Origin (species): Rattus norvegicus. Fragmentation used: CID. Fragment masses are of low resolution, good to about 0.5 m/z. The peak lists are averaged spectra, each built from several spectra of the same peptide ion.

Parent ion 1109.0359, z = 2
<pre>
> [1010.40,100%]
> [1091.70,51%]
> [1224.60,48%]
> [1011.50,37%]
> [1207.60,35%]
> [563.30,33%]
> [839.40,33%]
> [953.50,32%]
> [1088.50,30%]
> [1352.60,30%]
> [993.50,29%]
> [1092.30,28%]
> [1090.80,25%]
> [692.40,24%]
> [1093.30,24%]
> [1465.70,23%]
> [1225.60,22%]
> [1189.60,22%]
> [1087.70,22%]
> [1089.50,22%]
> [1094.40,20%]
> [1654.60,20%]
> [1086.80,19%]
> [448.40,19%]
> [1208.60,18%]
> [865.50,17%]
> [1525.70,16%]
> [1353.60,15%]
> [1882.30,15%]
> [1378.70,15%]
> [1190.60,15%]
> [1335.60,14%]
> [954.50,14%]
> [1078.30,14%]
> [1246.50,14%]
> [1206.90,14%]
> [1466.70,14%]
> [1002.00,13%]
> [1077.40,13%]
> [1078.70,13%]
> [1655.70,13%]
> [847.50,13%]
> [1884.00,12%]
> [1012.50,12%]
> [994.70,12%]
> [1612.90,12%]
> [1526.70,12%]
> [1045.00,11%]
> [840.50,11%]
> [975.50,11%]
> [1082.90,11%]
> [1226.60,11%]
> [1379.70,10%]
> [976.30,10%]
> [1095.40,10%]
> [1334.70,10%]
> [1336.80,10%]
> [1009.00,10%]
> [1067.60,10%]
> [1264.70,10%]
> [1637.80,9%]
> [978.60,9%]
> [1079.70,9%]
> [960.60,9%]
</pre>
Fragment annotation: y4 = 563.30, y5 = 692.40, y6 = 839.40, y7 = 953.50, y8 = 1010.40, y10 = 1224.60, y11 = 1352.60, y12 = 1465.70, y13 = 1612.90, y16++ = 1002.00, b7 = 865.50, b8 = 993.50, b10 = 1207.60, b11 = 1264.70, b12 = 1378.70, b13 = 1525.70, y11-NH3 = 1335.60, b7-H2O = 847.50, b8-H2O = 975.50, b9-H2O = 1088.50, b10-H2O = 1189.60, b14-NH3 = 1637.80, y6 isotope = 840.50, y7 isotope = 954.50, y8 isotope = 1011.50, b9-H2O isotope = 1089.50, b10 isotope = 1208.60, y10 isotope = 1225.60, y11 isotope = 1353.60, b12 isotope = 1379.70, y12 isotope = 1466.70, b13 isotope = 1526.70
Candidates:
- TLQDFFLQLTGNFEDLC[+57.0215]R	confident
Molecular formula: C99H149N25O31S
Monoisotopic mass: 2216.0572 Da
Explained intensity: 60%
Order not shown by the fragments: T1-L2, Q3-F5, L9-T10, D15-R18